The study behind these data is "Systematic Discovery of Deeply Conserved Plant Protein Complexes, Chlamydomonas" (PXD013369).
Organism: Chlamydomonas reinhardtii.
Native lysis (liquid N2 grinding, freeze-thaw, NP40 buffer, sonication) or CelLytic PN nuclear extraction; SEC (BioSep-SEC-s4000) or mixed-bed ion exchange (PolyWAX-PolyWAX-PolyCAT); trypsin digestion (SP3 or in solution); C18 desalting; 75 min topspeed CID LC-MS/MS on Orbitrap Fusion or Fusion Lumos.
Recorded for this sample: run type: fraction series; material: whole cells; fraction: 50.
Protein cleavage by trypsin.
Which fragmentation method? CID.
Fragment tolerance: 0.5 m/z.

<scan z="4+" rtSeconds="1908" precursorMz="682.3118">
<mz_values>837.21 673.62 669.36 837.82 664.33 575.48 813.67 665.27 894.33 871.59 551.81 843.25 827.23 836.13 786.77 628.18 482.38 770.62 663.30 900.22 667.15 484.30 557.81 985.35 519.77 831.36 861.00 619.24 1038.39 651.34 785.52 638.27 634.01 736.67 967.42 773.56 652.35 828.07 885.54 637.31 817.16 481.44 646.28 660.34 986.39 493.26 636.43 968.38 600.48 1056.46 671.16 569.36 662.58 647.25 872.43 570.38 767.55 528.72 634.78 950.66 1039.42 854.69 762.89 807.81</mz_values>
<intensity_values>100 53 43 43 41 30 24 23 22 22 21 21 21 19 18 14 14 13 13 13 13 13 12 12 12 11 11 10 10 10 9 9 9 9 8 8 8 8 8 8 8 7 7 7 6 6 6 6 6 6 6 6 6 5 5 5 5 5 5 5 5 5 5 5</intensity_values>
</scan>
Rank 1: AQAETGEVKGHYLNATAGTC[+57.0215]EEMMK 0.99
PTMs: carbamidomethylation on C20 | Chemical formula: C112H180N32O41S3 | Monoisotopic mass: 2725.2146 Da | Precursor error: +1.3 ppm | Cleavages seen: 9 of 24 | Source protein: Ribulose bisphosphate carboxylase large chain (rbcL, P00877) | Organism: Chlamydomonas reinhardtii | Order not shown by the fragments: A1-Q2, A3-Y12, L13-A15, M23-K25
Explained peaks: b7-H2O at 669.36 | b17++ at 871.59 | y23+++ at 843.25 | y6 at 827.23 | b16++ at 836.13 | b18++ at 900.22 | y5 at 667.15 | y8 at 985.35 | y9-H2O at 1038.39 | b15++ at 785.52 | b22+++ at 773.56 | y6 iso1 at 828.07 | y8 iso1 at 986.39 | b12++ at 636.43 | y9 at 1056.46